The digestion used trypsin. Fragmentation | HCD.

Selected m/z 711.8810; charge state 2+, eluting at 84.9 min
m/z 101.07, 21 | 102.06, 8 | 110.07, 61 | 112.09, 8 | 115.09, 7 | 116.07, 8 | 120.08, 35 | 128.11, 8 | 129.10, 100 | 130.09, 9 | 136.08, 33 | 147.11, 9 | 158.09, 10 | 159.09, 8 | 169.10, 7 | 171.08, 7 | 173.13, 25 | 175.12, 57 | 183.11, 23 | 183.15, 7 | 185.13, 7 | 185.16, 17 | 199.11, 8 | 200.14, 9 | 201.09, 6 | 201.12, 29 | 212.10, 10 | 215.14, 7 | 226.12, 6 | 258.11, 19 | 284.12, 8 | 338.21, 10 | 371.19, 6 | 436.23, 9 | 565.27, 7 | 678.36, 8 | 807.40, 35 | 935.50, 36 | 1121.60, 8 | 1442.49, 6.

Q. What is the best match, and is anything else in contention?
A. ISTSVKELENFR
Posterior probability: 99%
Close rivals: n/a

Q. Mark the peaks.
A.
- y1, 175.12
- y3, 436.23
- y4, 565.27
- y5, 678.36
- y6, 807.40
- y7, 935.50
- y9, 1121.60
- b2, 201.12
- y1-NH3, 158.09
- b2-H2O, 183.11
- b4-H2O, 371.19
- a2, 173.13
- immonium E, 102.06
- immonium R-NH3, 112.09
- immonium F, 120.08

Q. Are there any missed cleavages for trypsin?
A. 1 left uncut: after K6.